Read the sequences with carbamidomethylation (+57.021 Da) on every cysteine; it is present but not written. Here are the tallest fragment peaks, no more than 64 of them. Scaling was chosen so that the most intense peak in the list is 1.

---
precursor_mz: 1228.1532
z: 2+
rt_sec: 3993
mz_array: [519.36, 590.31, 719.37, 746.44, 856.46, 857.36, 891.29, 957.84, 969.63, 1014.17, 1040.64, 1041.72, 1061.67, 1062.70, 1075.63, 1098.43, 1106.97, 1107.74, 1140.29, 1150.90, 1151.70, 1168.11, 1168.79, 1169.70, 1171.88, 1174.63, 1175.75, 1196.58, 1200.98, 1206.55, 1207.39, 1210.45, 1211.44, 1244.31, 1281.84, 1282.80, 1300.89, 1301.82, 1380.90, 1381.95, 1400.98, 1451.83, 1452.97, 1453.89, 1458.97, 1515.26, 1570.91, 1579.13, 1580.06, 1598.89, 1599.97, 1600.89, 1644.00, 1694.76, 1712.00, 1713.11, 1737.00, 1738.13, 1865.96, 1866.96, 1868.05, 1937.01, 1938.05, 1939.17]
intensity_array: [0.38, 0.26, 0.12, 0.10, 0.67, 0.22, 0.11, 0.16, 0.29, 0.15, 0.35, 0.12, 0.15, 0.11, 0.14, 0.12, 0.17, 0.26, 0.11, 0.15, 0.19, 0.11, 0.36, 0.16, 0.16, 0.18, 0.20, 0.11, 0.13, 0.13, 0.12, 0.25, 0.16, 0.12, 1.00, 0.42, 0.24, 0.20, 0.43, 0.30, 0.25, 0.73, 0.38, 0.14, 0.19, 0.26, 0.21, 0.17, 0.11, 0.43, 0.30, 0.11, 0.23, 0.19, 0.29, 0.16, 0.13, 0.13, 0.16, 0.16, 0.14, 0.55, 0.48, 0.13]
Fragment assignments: y4 at 519.36 | y5 at 590.31 | y6 at 719.37 | y7 at 856.46 | y8 at 969.63 | y9 at 1040.64 | y10 at 1168.79 | y11 at 1281.84 | y12 at 1380.90 | y13 at 1451.83 | y14 at 1598.89 | y15 at 1712.00 | y17++ at 957.84 | y18++ at 1014.17 | y21++ at 1171.88 | b10 at 1075.63 | b11 at 1174.63 | b16 at 1737.00 | b17 at 1865.96 | b18 at 1937.01 | y10-NH3 at 1151.70 | y7 isotope at 857.36 | y9 isotope at 1041.72 | y10 isotope at 1169.70 | y11 isotope at 1282.80 | y12 isotope at 1381.95 | y13 isotope at 1452.97 | y15 isotope at 1713.11 | b16 isotope at 1738.13 | b17 isotope at 1866.96 | b18 isotope at 1938.05
ID: IEGELSDLFAVIQAIHEAPFQK, near certain
Mods: none | Chemical formula: C113H175N27O34 | Precursor mass error: +5.0 ppm | Matched intensity: 64% | Backbone bonds with an ion: 15 of 21 | Protein match: UPF0045 protein YqgV (yqgV, P54499) | Residues: 49-70 | Taxon: Bacillus subtilis | Precursor neutral mass: 2454.292 Da | Stretches of unproven order: E2-E4, S6-D7, P19-K22

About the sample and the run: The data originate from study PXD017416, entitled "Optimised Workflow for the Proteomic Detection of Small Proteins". Species sampled: Bacillus subtilis subsp. subtilis str. 168. Conditions of this sample: strain: 168 trp+; material: cells (intracellular proteins); extract: Lys-C digest; method: LTQ Orbitrap Elite, CID. Acquired with CID fragmentation. Fragment masses are of low resolution, good to about 0.5 m/z.